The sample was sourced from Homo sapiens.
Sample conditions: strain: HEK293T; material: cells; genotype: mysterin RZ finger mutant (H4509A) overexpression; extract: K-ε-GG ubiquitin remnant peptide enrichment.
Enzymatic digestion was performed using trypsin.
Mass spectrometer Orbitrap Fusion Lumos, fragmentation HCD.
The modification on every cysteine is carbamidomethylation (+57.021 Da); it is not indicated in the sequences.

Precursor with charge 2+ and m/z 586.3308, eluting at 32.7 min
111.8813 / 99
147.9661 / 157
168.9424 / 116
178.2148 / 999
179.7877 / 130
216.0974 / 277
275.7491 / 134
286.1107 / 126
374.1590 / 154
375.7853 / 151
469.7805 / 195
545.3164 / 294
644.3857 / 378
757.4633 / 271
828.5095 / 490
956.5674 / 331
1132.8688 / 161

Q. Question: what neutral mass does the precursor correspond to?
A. Using (m/z − 1.00728) × 2, the mass is 1170.647 Da.

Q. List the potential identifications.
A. SQQALVQK(+114.04)R
Chance of being right: 99%

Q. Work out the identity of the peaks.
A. 216.10 is b2, 545.32 is y3, 644.39 is y4, 757.46 is y5, 828.51 is y6, 956.57 is y7

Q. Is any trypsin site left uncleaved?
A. Count: 0.

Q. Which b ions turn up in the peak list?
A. b2.

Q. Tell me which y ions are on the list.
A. y3, y4, y5, y6 and y7.

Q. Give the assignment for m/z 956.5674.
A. You are looking at y7 at m/z 956.5674, which corresponds to the last 7 residues (QALVQKR), charge 1+.